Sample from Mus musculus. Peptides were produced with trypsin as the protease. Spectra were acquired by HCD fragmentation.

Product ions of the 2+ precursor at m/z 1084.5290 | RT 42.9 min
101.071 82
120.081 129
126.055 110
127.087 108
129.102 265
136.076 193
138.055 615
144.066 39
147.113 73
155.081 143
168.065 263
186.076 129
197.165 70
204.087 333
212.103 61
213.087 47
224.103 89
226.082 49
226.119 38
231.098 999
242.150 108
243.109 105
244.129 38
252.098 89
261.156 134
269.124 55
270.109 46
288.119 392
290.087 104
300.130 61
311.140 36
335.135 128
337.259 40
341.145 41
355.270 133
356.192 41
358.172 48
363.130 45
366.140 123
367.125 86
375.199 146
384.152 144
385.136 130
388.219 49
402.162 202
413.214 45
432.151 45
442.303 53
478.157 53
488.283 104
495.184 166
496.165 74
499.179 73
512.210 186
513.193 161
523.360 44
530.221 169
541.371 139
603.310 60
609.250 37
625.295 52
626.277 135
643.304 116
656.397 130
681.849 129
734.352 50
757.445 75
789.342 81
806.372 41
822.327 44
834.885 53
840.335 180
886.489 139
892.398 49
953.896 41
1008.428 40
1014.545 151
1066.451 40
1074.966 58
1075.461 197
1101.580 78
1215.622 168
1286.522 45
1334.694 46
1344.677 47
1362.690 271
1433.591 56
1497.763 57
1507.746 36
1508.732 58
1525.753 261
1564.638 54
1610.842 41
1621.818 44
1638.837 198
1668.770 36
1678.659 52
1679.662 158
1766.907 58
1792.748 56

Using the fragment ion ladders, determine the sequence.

Precursor (2+) at m/z 1084.5290: neutral mass 2167.043 Da.

The y ladder begins at 19.018 (water plus a proton) and is read from the C-terminus:
y2 231.098: +212.080 = tentatively D + P, order unknown
y3 288.119: +57.021 = G
y4 402.162: +114.043 = N
y5 530.221: +128.059 = Q
y6 643.304: +113.083 = L/I
y7 806.372: +163.068 = Y
Whole peptide (MH+) minus the last y ion: 1361.68 = residues left unassigned

b ions, from the N-terminus, starting at a proton (1.007):
b 355.270: +354.263 = residues left unassigned
b 442.303: +87.033 = S
b 541.371: +99.068 = V
b 656.397: +115.026 = D
b 757.445: +101.048 = T
b 886.489: +129.044 = E
b 1014.545: +128.056 = Q
b 1101.580: +87.035 = S
b 1215.622: +114.042 = N
b 1362.690: +147.068 = F
b 1525.753: +163.063 = Y
b 1638.837: +113.084 = L/I
b 1766.907: +128.070 = Q

Combined: (354.263 Da)SVDTEQSNFYLQNG(212.080 Da). These steps give only the mass of each gap. Any L could be I.

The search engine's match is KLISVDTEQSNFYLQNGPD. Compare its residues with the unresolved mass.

KLI weighs 354.263, for the gap of 354.263.
PD weighs 212.080, for the gap of 212.080.
Calculated mass 2167.043 Da; observed 2167.043 Da.

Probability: 99%
Interpreted peaks: y2 = 231.098, y3 = 288.119, y4 = 402.162, y5 = 530.221, y6 = 643.304, y7 = 806.372, b3 = 355.270, b4 = 442.303, b5 = 541.371, b6 = 656.397, b7 = 757.445, b8 = 886.489, b9 = 1014.545, b10 = 1101.580, b11 = 1215.622, b12 = 1362.690, b12²⁺ = 681.849, b13 = 1525.753, b14 = 1638.837, b15 = 1766.907, y2-H2O = 213.087, y3-H2O = 270.109, y4-H2O = 384.152, y4-NH3 = 385.136, y5-H2O = 512.210, y5-NH3 = 513.193, y6-H2O = 625.295, y6-NH3 = 626.277, y7-NH3 = 789.342, b3-H2O = 337.259, b5-H2O = 523.360, b12-H2O = 1344.677, b13-H2O = 1507.746, b13-NH3 = 1508.732, b14-NH3 = 1621.818, a12 = 1334.694, a13 = 1497.763, a14 = 1610.842, int(GP-CO) = 127.087, int(GP) = 155.081, int(LQ) = 242.150, int(QN) = 243.109, int(NGP) = 269.124, int(QNG) = 300.130, int(FY) = 311.140, int(LQN) = 356.192, int(LQNG) = 413.214, immonium Q = 101.071, immonium F = 120.081, immonium Y = 136.076